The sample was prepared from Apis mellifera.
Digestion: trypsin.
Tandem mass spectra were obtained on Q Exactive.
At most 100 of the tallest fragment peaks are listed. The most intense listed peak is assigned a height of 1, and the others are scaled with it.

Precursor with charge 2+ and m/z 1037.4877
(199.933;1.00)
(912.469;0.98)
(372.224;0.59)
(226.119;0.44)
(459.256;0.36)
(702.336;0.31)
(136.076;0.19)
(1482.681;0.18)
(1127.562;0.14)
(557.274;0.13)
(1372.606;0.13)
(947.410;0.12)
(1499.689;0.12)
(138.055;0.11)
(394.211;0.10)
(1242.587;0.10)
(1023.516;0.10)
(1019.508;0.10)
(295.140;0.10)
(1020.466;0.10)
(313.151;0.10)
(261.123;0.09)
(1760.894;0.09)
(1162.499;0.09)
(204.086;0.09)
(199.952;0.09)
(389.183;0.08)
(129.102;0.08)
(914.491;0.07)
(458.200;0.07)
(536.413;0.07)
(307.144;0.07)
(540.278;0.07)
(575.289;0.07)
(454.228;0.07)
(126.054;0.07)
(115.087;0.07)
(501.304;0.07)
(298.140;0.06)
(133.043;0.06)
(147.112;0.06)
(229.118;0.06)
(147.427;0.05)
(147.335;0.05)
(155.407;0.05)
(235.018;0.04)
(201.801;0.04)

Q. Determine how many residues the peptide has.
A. Residue count: 18.

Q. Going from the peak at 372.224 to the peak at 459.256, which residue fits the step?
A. The gap comes to 87.032. The residue that fits is serine (S), residue mass 87.032.

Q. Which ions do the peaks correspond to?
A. 129.102 = y1-H2O; 136.076 = imm. Y; 147.112 = y1; 226.119 = internal-PQ; 261.123 = b2; 295.140 = internal-PQS-H2O; 313.151 = internal-PQS; 372.224 = y3; 389.183 = b3; 454.228 = internal-PLNE; 458.200 = b4-H2O; 459.256 = y4; 540.278 = internal-PQSVQ; 557.274 = b5-H2O; 575.289 = b5; 702.336 = y6; 912.469 = y8; 947.410 = b8; 1023.516 = y9-NH3; 1127.562 = y10; 1162.499 = b10; 1242.587 = y11; 1482.681 = y13-NH3; 1499.689 = y13

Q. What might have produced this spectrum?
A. YPQSVQEDSQPLNESPQK
ID confidence: 0.99

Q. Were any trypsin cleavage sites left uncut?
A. Missed cleavages: none.